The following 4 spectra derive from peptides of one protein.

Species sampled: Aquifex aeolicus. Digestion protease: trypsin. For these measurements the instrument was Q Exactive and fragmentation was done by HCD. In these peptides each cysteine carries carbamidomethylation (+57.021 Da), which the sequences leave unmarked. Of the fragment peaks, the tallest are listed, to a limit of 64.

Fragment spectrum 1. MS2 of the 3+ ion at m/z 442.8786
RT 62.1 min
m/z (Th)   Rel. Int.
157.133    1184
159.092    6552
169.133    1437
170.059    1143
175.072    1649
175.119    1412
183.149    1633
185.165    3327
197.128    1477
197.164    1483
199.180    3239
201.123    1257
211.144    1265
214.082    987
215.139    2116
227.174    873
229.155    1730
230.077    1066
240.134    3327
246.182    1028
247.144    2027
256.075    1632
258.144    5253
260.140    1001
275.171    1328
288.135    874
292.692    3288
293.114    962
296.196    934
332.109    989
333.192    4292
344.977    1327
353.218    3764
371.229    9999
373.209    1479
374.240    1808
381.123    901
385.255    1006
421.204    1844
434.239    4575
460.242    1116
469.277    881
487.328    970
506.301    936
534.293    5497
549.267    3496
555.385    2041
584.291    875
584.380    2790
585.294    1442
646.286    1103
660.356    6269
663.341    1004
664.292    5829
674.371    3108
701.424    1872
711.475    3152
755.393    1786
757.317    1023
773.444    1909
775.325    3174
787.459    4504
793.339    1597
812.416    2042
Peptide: KEIYEDDTWK (prob. 0.99)
What each peak is:
  159.092 imm(W)
  240.134 b2-H2O
  258.144 b2
  260.140 internal TW-CO
  288.135 internal TW
  293.114 internal YE
  332.109 internal DDT
  333.192 y2
  353.218 b3-H2O
  371.229 b3
  434.239 y3
  534.293 b4
  549.267 y4
  646.286 y5-H2O
  663.341 b5
  664.292 y5
  775.325 y6-H2O
  793.339 y6

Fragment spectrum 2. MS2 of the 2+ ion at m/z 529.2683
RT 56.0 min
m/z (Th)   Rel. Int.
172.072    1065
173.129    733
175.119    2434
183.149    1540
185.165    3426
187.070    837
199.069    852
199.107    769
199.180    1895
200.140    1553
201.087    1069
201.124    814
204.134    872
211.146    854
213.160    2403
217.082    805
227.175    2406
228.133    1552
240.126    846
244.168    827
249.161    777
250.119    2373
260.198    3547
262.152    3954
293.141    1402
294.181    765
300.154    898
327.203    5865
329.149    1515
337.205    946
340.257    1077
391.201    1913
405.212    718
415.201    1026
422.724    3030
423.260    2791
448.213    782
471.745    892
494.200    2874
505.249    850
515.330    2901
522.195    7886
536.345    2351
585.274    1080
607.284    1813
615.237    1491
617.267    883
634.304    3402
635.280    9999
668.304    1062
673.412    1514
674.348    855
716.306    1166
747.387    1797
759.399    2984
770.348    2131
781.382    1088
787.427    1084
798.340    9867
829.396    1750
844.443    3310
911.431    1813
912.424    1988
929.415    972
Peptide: [-17.0265]-QGSEHLYLK (prob. 0.99)
What each peak is:
  260.198 y2
  337.205 y5++
  423.260 y3
  494.200 a5
  522.195 b5
  536.345 y4
  607.284 a6
  617.267 b6-H2O
  635.280 b6
  673.412 y5
  770.348 a7
  798.340 b7
  911.431 b8

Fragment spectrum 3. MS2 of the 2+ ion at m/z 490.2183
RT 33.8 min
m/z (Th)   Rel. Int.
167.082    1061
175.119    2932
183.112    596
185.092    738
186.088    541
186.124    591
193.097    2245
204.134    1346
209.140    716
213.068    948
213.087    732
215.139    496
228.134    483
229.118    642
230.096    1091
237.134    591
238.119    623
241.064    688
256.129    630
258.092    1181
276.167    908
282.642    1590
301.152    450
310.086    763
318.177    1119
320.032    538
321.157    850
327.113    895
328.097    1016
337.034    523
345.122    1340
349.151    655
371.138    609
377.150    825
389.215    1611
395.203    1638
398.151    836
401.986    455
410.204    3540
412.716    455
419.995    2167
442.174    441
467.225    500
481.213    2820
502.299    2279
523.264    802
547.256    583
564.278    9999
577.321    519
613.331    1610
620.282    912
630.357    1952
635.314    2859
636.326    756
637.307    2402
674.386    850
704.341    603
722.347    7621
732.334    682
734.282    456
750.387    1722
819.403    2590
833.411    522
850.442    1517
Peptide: CPSAPYER (prob. 0.99)
What each peak is:
  167.082 internal PS-H2O
  175.119 y1
  185.092 internal PS
  230.096 a2
  238.119 internal PSA-H2O
  256.129 internal PSA
  258.092 b2
  282.642 y4++
  327.113 b3-H2O
  345.122 b3
  398.151 b4-H2O
  410.204 y7++
  467.225 y3
  481.213 parent-H2O++
  547.256 y4-NH3
  564.278 y4
  635.314 y5
  704.341 y6-H2O
  722.347 y6
  819.403 y7

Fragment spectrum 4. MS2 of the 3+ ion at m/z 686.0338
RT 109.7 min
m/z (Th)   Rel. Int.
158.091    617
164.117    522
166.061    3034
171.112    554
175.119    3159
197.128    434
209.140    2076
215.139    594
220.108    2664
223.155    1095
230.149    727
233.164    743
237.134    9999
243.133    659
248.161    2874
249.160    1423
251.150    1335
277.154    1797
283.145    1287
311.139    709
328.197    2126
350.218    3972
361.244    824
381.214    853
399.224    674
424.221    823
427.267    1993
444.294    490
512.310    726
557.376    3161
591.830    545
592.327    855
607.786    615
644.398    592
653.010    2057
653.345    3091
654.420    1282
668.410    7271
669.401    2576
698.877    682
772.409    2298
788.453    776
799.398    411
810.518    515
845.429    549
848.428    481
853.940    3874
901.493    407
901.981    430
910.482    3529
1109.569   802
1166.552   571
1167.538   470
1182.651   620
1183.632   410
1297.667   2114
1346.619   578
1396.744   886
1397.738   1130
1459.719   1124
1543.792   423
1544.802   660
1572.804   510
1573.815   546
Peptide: VHLYFVDENERPPVLTK (prob. 0.99)
What each peak is:
  197.128 internal PV
  209.140 a2
  215.139 internal LT
  223.155 internal HL-CO
  230.149 y2-H2O
  237.134 b2
  248.161 y2
  249.160 internal LY-CO
  251.150 internal HL
  277.154 internal LY
  283.145 internal YF-CO
  311.139 internal YF
  350.218 b3
  361.244 y3
  424.221 internal LYF
  591.830 y10++
  653.010 y16+++
  653.345 y16+++ 13C
  654.420 y6
  698.877 y12++
  772.409 y13++
  810.518 y7
  845.429 y14-NH3++
  848.428 b14++
  853.940 y14++
  910.482 y15++
  1182.651 y10
  1297.667 y11
  1396.744 y12
  1397.738 y12 13C

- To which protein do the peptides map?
  Sulfide dehydrogenase, flavoprotein subunit (fccB', O66600).

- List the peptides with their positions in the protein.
  QGSEHLYLK (162-170), CPSAPYER (192-199), VHLYFVDENERPPVLTK (214-230), KEIYEDDTWK (388-397).

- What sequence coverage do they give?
  Of the 417 residues in the protein, the peptides cover 44, or 11%.